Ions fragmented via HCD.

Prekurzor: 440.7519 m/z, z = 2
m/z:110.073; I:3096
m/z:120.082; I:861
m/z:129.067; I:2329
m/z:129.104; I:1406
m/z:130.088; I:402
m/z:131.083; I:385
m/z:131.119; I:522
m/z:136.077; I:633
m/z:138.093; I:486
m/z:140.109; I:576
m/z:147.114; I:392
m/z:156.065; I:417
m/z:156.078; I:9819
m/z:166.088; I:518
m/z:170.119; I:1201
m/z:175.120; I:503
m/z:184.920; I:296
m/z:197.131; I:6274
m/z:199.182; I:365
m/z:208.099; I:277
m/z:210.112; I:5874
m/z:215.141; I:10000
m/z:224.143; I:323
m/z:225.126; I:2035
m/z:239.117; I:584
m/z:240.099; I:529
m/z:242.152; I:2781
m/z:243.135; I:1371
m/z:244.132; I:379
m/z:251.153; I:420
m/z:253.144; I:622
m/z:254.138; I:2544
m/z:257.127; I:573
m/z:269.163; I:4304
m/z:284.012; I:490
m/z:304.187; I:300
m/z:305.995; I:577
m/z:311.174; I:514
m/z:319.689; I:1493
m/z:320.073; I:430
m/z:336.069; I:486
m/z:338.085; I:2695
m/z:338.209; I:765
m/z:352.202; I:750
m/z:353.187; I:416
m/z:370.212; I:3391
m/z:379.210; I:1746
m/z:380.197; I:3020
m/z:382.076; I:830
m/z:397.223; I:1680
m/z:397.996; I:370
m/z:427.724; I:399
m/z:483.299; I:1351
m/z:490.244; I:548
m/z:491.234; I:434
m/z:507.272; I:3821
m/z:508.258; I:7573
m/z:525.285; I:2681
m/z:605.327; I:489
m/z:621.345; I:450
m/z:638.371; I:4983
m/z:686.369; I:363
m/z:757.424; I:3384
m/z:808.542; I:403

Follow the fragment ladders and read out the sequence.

The precursor at m/z 440.7519, charge 2+, has a neutral mass of 879.489 Da.

With water plus a proton (19.018) as the starting point, the y ladder from the C-terminus reads:
y1 156.078: +137.060 = H
y2 269.163: +113.085 = L/I
y3 397.223: +128.060 = Q
y4 525.285: +128.062 = Q
y5 638.371: +113.086 = L/I
MH+ - last y ion: 242.13 = possibly E + L/I, or K + N (order not shown)

That gives <gap 242.13>LQQLH; these steps do not settle the rest. Each L may be isoleucine.

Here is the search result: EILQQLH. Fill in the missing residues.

Gap 242.13 -> EI (242.127)
Peptide mass: 879.481 Da (calculated).

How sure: confident
Matched peaks: a2 (215.14) | y1 (156.08) | y4-NH3 (508.26) | y5 (638.37) | y2 (269.16) | y4-H2O (507.27) | internal LQQ (370.21) | imm. H (110.07) | y3-NH3 (380.20) | internal LQ (242.15) | y4 (525.29) | b2-H2O (225.13) | y3-H2O (379.21) | y3 (397.22) | y5 2+ (319.69) | b2 (243.14) | internal ILQQ (483.30) | b3-H2O (338.21) | internal QQ (257.13) | y5-NH3 2+ (311.17) | y5-NH3 (621.35) | y2-H2O (251.15)